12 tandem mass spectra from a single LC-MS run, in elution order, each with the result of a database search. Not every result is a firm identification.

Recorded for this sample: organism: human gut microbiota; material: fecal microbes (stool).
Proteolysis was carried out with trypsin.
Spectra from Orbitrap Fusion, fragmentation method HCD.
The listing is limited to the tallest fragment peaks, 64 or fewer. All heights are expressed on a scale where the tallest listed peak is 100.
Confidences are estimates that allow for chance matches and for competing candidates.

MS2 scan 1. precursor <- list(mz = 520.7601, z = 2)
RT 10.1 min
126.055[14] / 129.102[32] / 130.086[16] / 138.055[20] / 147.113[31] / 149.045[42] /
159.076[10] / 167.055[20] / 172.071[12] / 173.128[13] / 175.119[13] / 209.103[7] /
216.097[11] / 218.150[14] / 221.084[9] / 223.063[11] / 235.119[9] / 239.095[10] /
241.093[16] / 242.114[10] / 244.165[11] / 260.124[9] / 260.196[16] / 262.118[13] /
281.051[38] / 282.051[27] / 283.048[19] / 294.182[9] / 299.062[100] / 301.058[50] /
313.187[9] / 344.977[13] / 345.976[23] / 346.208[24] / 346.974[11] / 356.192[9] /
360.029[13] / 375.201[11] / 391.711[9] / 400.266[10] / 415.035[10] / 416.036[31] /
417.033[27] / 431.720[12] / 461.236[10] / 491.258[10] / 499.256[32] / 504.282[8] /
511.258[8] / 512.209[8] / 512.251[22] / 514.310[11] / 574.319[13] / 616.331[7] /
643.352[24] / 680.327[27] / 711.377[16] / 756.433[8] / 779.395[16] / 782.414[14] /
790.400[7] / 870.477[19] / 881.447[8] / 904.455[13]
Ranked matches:
* (carb)-SQAHIDAGAK | high, 90%
Elemental formula: C42H69N15O16; Error: +0.9 ppm; Measured neutral mass: 1039.506 Da; Residues the ladder does not order: S1-Q2, A7-G8
Peak labels:
| m/z | ion |
|---|---|
| 147.11 | y1 |
| 218.15 | y2 |
| 346.21 | y4 |
| 461.24 | y5 |
| 574.32 | y6 |
| 711.38 | y7 |
| 356.19 | y7++ |
| 782.41 | y8 |
| 391.71 | y8++ |
| 129.10 | y1-H2O |
| 130.09 | y1-NH3 |
| 241.09 | b2-H2O |
| 512.25 | prec-NH3++ |

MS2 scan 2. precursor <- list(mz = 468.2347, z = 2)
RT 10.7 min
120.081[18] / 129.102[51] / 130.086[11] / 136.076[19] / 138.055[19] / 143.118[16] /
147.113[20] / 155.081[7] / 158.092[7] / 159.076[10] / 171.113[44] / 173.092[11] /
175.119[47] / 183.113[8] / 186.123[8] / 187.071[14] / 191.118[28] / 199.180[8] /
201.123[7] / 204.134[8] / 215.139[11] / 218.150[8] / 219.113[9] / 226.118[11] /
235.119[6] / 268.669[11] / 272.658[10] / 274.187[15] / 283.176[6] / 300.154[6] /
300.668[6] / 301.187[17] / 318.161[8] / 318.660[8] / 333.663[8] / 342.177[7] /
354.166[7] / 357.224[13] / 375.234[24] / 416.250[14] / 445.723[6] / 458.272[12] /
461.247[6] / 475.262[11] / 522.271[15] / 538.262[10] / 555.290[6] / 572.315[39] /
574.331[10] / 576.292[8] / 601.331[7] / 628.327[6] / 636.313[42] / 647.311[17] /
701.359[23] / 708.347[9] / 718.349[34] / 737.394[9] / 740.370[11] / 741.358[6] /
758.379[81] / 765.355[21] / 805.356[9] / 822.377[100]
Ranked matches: unknown
Measured neutral mass: 934.455 Da

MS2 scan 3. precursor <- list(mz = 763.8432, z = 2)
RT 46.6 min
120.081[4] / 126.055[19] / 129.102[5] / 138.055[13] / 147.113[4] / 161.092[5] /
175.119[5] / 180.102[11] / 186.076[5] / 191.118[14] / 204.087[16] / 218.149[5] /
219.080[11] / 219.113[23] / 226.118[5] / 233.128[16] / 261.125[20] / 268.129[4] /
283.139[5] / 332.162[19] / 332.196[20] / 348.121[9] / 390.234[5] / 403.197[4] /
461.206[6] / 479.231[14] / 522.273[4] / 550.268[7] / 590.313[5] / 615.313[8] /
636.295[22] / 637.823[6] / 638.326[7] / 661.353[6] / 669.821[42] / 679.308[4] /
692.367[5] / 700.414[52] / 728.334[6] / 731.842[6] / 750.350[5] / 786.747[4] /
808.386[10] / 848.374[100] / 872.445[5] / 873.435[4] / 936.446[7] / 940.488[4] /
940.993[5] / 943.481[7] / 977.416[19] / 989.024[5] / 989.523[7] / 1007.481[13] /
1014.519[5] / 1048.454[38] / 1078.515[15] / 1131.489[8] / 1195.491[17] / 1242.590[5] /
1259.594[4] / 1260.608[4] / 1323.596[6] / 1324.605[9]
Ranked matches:
* AFIM(ox)AEPDGSN(hexnac)R | moderate, 70%
* AFIM(ox)AEPDGS(hexnac)NR | very low, 20%
Measured neutral mass: 1525.672 Da
Peak labels under the best match:
| m/z | ion |
|---|---|
| 175.12 | y1 |
| 636.30 | y4 |
| 848.37 | y6 |
| 977.42 | y7 |
| 1048.45 | y8 |
| 1195.49 | y9 |
| 219.11 | b2 |
| 332.20 | b3 |
| 479.23 | b4 |
| 550.27 | b5 |
| 679.31 | b6 |
| 1131.49 | y9-CH4SO |
| 615.31 | b6-CH4SO |
| 191.12 | a2 |
| 522.27 | a5 |
| 731.84 | prec-CH4SO++ |
| 332.16 | internal IM(ox)A |
| 348.12 | internal M(ox)AE |
| 461.21 | internal IM(ox)AE |
| 120.08 | imm(F) |

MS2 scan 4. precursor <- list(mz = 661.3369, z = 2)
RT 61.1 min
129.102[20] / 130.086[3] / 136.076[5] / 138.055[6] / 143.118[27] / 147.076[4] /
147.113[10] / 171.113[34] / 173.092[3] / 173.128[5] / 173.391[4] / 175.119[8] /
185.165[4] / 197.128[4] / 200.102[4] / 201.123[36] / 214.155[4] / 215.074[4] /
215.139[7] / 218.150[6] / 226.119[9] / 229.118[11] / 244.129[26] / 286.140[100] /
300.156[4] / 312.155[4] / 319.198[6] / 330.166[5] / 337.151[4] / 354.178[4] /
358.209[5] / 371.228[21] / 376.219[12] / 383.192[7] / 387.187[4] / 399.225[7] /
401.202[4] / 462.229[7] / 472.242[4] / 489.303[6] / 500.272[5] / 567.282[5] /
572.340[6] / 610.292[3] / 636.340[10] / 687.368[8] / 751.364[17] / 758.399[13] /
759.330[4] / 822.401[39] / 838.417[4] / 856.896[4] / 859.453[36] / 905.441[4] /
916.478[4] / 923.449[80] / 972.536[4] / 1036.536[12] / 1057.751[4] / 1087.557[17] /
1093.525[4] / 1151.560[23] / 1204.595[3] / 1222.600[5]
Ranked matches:
* VADVEAM(diox)VEKAK | low, 40%
Measured neutral mass: 1320.659 Da
Peak labels:
| m/z | ion |
|---|---|
| 147.11 | y1 |
| 218.15 | y2 |
| 1036.54 | y9 |
| 1151.56 | y10 |
| 1222.60 | y11 |
| 171.11 | b2 |
| 286.14 | b3 |
| 129.10 | y1-H2O |
| 130.09 | y1-NH3 |
| 201.12 | y2-NH3 |
| 1204.60 | y11-H2O |
| 567.28 | b6-H2O |
| 143.12 | a2 |
| 300.16 | internal VEA |

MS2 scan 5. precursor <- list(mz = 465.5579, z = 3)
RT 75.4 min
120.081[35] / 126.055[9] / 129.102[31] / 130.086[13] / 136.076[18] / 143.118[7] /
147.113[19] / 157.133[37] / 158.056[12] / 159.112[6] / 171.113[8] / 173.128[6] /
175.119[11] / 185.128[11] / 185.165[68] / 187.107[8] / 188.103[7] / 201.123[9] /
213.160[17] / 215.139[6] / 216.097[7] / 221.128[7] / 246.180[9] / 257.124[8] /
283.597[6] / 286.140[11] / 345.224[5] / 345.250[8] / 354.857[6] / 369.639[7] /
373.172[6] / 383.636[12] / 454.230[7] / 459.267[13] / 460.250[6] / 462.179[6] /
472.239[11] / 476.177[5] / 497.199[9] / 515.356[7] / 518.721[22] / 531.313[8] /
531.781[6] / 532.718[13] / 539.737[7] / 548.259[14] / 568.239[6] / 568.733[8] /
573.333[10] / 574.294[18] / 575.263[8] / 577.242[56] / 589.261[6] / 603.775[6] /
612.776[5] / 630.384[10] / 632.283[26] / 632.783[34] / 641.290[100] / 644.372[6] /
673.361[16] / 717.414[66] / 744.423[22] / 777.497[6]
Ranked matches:
* LGENNAELNALAK and a calcium ion in place of two protons (+37.947 Da), position not fixed by the fragments | low, 40%
Measured neutral mass: 1393.652 Da
Peak labels:
| m/z | ion |
|---|---|
| 147.11 | y1 |
| 548.26 | y10++ |
| 612.78 | y11++ |
| 641.29 | y12++ |
| 171.11 | b2 |
| 129.10 | y1-H2O |
| 130.09 | y1-NH3 |
| 201.12 | y2-NH3 |
| 603.78 | y11-H2O++ |
| 632.28 | y12-H2O++ |
| 632.78 | y12-NH3++ |
| 143.12 | a2 |

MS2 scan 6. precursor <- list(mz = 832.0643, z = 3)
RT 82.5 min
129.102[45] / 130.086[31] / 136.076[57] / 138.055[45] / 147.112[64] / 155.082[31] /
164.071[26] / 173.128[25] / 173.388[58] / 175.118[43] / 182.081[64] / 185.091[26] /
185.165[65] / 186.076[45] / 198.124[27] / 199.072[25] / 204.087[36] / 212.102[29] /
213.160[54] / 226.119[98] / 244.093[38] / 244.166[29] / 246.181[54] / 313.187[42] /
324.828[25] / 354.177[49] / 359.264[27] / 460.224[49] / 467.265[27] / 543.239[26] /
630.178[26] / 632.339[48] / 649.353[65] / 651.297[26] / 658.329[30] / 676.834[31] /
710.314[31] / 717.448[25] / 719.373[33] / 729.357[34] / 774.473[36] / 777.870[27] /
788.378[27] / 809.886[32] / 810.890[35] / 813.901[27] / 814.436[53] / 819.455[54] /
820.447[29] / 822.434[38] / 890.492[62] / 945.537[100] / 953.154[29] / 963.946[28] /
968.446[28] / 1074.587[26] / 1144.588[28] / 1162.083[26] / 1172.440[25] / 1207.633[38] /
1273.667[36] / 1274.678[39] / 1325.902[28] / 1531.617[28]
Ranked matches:
* IAQM(ox)PTADGSETNSENGGSSLAIVK selected as M+1 | high, 90%
Elemental formula: C101H169N29O42S; Measured neutral mass: 2493.171 Da (M+1 peak); Residues the ladder does not order: I1-Q3, P5-T6, D8-S14, N16-G17, S19-A22
Peak labels:
| m/z | ion |
|---|---|
| 147.11 | y1 |
| 246.18 | y2 |
| 359.26 | y3 |
| 717.45 | y7 |
| 774.47 | y8 |
| 945.54 | y10 |
| 1074.59 | y11 |
| 313.19 | b3 |
| 460.22 | b4 |
| 658.33 | b6 |
| 729.36 | b7 |
| 129.10 | y1-H2O |
| 130.09 | y1-NH3 |
| 1144.59 | y12-NH3 |
| 788.38 | y16-NH3++ |
| 1531.62 | b15-NH3 |
| 244.09 | internal ADG |

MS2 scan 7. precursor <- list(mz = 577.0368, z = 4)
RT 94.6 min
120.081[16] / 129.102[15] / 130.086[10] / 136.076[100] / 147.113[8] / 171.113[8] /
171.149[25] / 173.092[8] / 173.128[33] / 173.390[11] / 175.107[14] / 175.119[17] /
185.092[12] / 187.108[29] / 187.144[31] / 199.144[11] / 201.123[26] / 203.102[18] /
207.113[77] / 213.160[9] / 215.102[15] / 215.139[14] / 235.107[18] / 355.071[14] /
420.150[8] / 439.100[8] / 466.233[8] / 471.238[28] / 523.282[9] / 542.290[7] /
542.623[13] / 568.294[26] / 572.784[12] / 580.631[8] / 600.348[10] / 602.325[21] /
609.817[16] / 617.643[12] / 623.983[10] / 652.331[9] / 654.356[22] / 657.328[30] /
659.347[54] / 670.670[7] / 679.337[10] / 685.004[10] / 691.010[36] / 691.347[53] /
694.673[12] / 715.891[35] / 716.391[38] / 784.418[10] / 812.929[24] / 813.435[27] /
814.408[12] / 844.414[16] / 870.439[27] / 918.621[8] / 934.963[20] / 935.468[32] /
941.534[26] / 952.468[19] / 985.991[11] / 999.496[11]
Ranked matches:
* AYTTEDGHIVTFRPDLN(deam)AQR | low, 55%
* AYTTEDGHIVTFRPDLNAQ(deam)R | very low, 35%
Measured neutral mass: 2304.118 Da
Peak labels under the best match:
| m/z | ion |
|---|---|
| 175.12 | y1 |
| 602.33 | y5 |
| 814.41 | y7 |
| 609.82 | y10++ |
| 659.35 | y11++ |
| 715.89 | y12++ |
| 784.42 | y13++ |
| 523.28 | y13+++ |
| 812.93 | y14++ |
| 542.29 | y14+++ |
| 870.44 | y15++ |
| 580.63 | y15+++ |
| 934.96 | y16++ |
| 657.33 | y17+++ |
| 691.01 | y18+++ |
| 235.11 | b2 |
| 207.11 | a2 |
| 572.78 | prec-NH3++++ |
| 173.13 | internal VT-CO |
| 175.11 | internal TT-CO |
| 185.09 | internal TT-H2O |
| 201.12 | internal VT |
| 203.10 | internal TT |
| 213.16 | internal IV |
| 120.08 | imm(F) |
| 136.08 | imm(Y) |
| 542.62 | y14+++ isotope |
| 691.35 | y18+++ isotope |
| 716.39 | y12++ isotope |
| 813.44 | y14++ isotope |
| 935.47 | y16++ isotope |

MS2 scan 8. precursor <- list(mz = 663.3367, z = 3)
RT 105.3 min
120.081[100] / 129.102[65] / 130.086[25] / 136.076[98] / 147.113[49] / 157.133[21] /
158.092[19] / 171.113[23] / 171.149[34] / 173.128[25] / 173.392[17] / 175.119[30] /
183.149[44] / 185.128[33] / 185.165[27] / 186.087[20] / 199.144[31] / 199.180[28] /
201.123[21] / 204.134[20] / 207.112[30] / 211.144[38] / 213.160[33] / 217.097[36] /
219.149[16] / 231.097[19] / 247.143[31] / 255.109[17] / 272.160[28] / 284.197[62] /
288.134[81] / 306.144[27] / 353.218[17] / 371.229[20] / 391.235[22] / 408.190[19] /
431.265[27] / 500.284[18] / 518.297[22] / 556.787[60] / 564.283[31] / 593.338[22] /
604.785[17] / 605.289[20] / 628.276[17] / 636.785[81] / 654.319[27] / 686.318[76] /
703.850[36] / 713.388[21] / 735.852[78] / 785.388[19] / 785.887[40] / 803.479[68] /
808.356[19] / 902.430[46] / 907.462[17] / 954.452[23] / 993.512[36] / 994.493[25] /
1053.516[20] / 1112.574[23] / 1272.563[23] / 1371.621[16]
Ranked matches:
* FSALVVVGDENGHVGVGM(ox)GK | high, 90%
Elemental formula: C86H138N24O28S; Error: +2.5 ppm; Measured neutral mass: 1986.988 Da; Residues the ladder does not order: F1-A3, G8-V14, G15-V16, G17-M18
Peak labels:
| m/z | ion |
|---|---|
| 147.11 | y1 |
| 204.13 | y2 |
| 408.19 | y4 |
| 564.28 | y6 |
| 1272.56 | y13 |
| 636.79 | y13++ |
| 1371.62 | y14 |
| 686.32 | y14++ |
| 735.85 | y15++ |
| 785.39 | y16++ |
| 306.14 | b3 |
| 518.30 | b5 |
| 129.10 | y1-H2O |
| 130.09 | y1-NH3 |
| 954.45 | y10-NH3 |
| 604.79 | y13-CH4SO++ |
| 628.28 | y13-NH3++ |
| 217.10 | b2-H2O |
| 288.13 | b3-H2O |
| 500.28 | b5-H2O |
| 654.32 | b13-H2O++ |
| 703.85 | b14-H2O++ |
| 207.11 | a2 |
| 994.49 | prec++ |
| 272.16 | internal SAL |
| 284.20 | internal ALV |
| 371.23 | internal SALV |
| 120.08 | imm(F) |
| 605.29 | y13-CH4SO++ isotope |

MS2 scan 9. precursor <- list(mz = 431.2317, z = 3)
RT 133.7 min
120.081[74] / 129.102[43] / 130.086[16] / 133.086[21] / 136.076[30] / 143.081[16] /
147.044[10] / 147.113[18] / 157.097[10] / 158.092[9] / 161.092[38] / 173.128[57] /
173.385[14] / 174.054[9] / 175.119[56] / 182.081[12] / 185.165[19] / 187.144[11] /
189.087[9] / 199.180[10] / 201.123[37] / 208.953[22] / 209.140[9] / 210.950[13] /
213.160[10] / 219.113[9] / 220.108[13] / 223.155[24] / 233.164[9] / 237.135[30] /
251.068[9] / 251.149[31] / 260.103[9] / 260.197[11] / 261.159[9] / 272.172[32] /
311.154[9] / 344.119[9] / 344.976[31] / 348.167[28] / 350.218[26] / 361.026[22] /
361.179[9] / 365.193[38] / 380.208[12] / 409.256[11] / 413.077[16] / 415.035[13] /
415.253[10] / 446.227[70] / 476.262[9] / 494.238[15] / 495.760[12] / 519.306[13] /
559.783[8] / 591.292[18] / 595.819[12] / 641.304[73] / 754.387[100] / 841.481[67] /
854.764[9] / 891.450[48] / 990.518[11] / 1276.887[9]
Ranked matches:
* TSIVHLFEW(kyn)R | high, 90%
Elemental formula: C60H90N16O16; Error: +0.9 ppm; Measured neutral mass: 1290.673 Da; Residues the ladder does not order: none
Peak labels:
| m/z | ion |
|---|---|
| 175.12 | y1 |
| 365.19 | y2 |
| 494.24 | y3 |
| 641.30 | y4 |
| 754.39 | y5 |
| 891.45 | y6 |
| 446.23 | y6++ |
| 990.52 | y7 |
| 495.76 | y7++ |
| 595.82 | y9++ |
| 189.09 | b2 |
| 158.09 | y1-NH3 |
| 348.17 | y2-NH3 |
| 161.09 | a2 |
| 173.13 | internal SI-CO |
| 185.17 | internal IV-CO |
| 201.12 | internal SI |
| 209.14 | internal VH-CO |
| 213.16 | internal IV |
| 223.16 | internal HL-CO |
| 233.16 | internal LF-CO |
| 237.14 | internal VH |
| 251.15 | internal HL |
| 261.16 | internal LF |
| 350.22 | internal IVH |
| 120.08 | imm(F) |

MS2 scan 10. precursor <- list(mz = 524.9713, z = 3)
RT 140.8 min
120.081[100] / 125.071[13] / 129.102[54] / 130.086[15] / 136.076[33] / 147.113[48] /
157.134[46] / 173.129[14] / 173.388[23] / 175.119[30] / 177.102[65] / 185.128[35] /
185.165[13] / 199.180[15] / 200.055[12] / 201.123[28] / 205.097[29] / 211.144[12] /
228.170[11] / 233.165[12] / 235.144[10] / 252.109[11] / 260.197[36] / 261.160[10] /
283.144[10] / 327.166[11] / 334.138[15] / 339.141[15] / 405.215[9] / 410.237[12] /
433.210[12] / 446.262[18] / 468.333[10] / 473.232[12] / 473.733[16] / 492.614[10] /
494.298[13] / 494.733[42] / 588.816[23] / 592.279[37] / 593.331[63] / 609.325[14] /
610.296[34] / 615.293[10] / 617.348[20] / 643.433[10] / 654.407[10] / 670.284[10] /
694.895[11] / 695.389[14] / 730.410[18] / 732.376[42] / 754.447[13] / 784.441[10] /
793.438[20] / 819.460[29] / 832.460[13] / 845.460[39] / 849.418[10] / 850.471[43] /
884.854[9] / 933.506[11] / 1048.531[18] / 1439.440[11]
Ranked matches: none found
Measured neutral mass: 1571.892 Da

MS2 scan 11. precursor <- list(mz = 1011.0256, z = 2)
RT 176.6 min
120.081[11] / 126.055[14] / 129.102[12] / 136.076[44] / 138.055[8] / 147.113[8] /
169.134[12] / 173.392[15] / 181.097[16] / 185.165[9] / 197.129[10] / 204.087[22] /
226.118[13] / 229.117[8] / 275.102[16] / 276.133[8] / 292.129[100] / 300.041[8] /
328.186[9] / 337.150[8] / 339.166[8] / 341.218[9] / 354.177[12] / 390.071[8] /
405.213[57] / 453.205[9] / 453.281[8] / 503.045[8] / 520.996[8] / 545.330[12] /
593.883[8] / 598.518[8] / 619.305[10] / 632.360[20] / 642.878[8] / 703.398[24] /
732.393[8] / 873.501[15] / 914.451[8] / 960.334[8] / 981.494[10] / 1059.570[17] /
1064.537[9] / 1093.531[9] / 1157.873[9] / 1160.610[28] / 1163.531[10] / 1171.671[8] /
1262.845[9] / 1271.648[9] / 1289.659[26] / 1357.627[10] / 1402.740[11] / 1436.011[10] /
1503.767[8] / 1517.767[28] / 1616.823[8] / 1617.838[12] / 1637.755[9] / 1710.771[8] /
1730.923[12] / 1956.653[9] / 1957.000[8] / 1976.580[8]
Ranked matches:
* YQLVDLESGE(me)GLASGLVEK | very low, 35%
* YQLVDLE(me)SGEGLASGLVEK | very low, 15%
Measured neutral mass: 2020.037 Da
Peak labels under the best match:
| m/z | ion |
|---|---|
| 147.11 | y1 |
| 545.33 | y5 |
| 632.36 | y6 |
| 703.40 | y7 |
| 873.50 | y9 |
| 1160.61 | y12 |
| 1289.66 | y13 |
| 1402.74 | y14 |
| 1517.77 | y15 |
| 1616.82 | y16 |
| 292.13 | b2 |
| 405.21 | b3 |
| 619.31 | b5 |
| 732.39 | b6 |
| 129.10 | y1-H2O |
| 1271.65 | y13-H2O |
| 275.10 | b2-NH3 |
| 229.12 | internal DL |
| 328.19 | internal LVD |
| 341.22 | internal QLV |
| 136.08 | imm(Y) |
| 1617.84 | y16 isotope |

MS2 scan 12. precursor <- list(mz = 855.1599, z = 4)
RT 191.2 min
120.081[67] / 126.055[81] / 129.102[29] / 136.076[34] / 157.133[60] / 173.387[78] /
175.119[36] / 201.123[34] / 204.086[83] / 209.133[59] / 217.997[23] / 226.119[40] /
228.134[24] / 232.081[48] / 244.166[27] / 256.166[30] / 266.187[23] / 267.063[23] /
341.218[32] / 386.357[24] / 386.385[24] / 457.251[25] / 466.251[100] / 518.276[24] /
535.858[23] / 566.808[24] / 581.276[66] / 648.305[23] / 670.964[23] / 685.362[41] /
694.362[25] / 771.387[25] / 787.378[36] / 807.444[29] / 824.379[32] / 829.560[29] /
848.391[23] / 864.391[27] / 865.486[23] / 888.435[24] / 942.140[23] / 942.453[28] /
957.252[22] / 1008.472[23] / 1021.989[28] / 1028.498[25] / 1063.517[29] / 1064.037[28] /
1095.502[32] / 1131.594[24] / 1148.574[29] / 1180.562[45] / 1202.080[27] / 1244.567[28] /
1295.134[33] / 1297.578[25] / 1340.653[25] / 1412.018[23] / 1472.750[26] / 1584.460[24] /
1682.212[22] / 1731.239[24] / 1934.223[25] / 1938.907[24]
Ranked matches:
* ALNDNFGVVEGLM(ox)TTIHAYTGDQM(ox)ILDGPHR | very low, 25%
Measured neutral mass: 3416.610 Da
Peak labels:
| m/z | ion |
|---|---|
| 175.12 | y1 |
| 466.25 | y4 |
| 581.28 | y5 |
| 694.36 | y6 |
| 807.44 | y7 |
| 1244.57 | y22++ |
| 1297.58 | b24-NH3++ |
| 157.13 | a2 |
| 256.17 | internal GVV |
| 120.08 | imm(F) |
| 136.08 | imm(Y) |